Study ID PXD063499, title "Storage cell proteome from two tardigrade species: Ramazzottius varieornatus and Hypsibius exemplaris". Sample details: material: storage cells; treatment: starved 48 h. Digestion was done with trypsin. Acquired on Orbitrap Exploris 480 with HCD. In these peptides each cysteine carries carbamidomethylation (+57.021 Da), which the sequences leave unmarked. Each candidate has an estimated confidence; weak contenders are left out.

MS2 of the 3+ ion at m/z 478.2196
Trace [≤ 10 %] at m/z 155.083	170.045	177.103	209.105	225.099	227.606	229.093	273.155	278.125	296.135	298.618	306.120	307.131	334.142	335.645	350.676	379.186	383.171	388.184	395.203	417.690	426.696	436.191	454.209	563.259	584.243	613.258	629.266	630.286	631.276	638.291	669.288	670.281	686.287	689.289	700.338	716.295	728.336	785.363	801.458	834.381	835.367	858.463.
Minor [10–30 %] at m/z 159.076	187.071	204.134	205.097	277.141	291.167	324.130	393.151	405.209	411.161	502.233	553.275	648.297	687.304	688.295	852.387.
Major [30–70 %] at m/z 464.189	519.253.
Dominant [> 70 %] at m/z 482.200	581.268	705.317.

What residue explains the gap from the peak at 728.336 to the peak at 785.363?
A difference of 57.027 is observed; it matches glycine (G), residue mass 57.021.

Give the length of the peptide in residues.
Length: 14 residues.

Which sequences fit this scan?
DAHSAVFGENNSGK (prob. 99%)

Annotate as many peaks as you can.
- y2, 204.134
- y3, 291.167
- y4, 405.209
- y5, 519.253
- y6, 648.297
- y7, 705.317
- y8, 852.387
- y8++, 426.696
- b2, 187.071
- b3, 324.130
- b4, 411.161
- b5, 482.200
- b6, 581.268
- b7, 728.336
- b8, 785.363
- y3-H2O, 273.155
- y4-NH3, 388.184
- y6-H2O, 630.286
- y7-H2O, 687.304
- y7-NH3, 688.295
- y8-H2O, 834.381
- y8-NH3, 835.367
- y8-H2O++, 417.690
- b3-H2O, 306.120
- b4-H2O, 393.151
- b5-H2O, 464.189
- b6-H2O, 563.259
- a2, 159.076
- a3, 296.135
- a4, 383.171
- a6, 553.275
- a7, 700.338
- internal FG-CO, 177.103
- internal FG, 205.097
- internal AH, 209.105
- internal HS, 225.099
- internal NN, 229.093
- internal FGE, 334.142
- internal HSAV, 395.203

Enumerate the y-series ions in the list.
y2, y3, y4, y5, y6, y7 and y8.

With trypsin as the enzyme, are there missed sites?
There are none.